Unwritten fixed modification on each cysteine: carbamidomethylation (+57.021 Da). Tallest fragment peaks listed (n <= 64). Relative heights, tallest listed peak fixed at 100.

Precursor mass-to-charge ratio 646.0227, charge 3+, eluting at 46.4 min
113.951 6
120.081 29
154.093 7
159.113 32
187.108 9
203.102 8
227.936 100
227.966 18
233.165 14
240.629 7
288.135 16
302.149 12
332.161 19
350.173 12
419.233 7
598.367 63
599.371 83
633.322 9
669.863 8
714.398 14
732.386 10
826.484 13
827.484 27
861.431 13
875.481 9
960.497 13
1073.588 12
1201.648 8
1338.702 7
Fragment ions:
a2	159.113
b2	187.108
b6	598.367
y5	633.322
y11^2	669.863
y6	732.386
y7	861.431
y15^2	875.481
y8	960.497
y9	1073.588
y10	1201.648
y11	1338.702
Likeliest peptide: SVGLLQHQLVEVEETVR [0.99]
PTMs: none
Monoisotopic mass: 1935.0425 Da
Matched intensity: 33%
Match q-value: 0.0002
Neutral mass: 1935.046 Da
Residues whose order the peaks leave open: S1-V2, G3-Q6, E13-R17

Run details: The study's record names Mus musculus and Heterocephalus glaber. Experimental condition: extract: in-gel tryptic digest. Proteins were subjected to digestion with trypsin. Instrument and fragmentation method: Orbitrap Exploris 480, HCD.